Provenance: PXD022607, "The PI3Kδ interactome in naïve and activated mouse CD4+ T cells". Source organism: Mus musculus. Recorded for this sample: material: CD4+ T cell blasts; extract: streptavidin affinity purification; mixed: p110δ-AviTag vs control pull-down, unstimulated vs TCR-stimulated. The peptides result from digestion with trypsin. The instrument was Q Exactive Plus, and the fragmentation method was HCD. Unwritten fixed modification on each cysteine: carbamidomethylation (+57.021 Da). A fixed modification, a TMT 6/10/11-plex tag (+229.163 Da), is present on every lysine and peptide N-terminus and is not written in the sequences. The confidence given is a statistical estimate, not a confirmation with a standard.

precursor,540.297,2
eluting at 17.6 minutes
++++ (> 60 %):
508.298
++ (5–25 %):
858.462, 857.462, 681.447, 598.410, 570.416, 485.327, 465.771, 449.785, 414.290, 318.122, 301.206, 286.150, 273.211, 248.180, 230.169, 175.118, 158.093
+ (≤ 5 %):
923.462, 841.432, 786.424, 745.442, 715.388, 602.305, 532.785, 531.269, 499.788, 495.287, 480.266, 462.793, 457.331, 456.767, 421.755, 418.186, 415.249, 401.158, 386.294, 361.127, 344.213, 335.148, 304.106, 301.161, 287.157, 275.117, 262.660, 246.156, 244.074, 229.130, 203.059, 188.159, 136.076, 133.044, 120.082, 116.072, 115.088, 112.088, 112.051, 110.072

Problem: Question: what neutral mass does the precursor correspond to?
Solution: 1078.579 Da [(m/z − 1.00728) × 2].

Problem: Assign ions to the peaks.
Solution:
175.12: y1
335.15: y2
301.21: b1
414.29: b2
485.33: b3
598.41: b4
745.44: b5
158.09: y1-NH3
318.12: y2-NH3
418.19: y3-CH4SO
531.27: y4-CH4SO
602.31: y5-CH4SO
715.39: y6-CH4SO
681.45: b5-CH4SO
273.21: a1
386.29: a2
457.33: a3
570.42: a4
508.30: parent-CH4SO^2
112.09: imm R-NH3
133.04: imm C(cam)
230.17: tag ion

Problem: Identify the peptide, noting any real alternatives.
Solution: ALAIM(ox)CR (prob. 0.98)

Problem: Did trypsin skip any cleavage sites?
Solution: None were missed.

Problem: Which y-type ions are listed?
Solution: y1 and y2.